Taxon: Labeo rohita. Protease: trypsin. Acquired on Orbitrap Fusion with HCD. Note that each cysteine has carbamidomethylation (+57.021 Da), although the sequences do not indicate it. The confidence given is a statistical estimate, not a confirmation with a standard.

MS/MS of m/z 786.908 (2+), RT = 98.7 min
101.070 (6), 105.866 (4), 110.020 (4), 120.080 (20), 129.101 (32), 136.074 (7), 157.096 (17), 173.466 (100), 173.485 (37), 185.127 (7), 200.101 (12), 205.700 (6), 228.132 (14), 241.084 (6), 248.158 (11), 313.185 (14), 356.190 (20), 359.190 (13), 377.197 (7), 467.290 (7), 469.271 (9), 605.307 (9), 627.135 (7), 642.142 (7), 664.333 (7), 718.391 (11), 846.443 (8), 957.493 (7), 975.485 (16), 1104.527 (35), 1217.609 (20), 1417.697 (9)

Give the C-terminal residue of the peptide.
Lysine, written K.

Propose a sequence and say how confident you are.
1. [Carbamyl]-IAQLEEQLDIETK - high

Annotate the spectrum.
Q immonium	101.070
a_1	129.101
b_1	157.096
int AQ	200.101
b_2	228.132
y_2	248.158
int AQL	313.185
b_3	356.190
y_3-H2O	359.190
y_3	377.197
b_4	469.271
y_5	605.307
y_11-H2O^2+	664.333
y_6	718.391
y_7	846.443
y_8-H2O	957.493
y_8	975.485
y_9	1104.527
y_10	1217.609

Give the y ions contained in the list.
y2, y3, y5, y6, y7, y8, y9 and y10.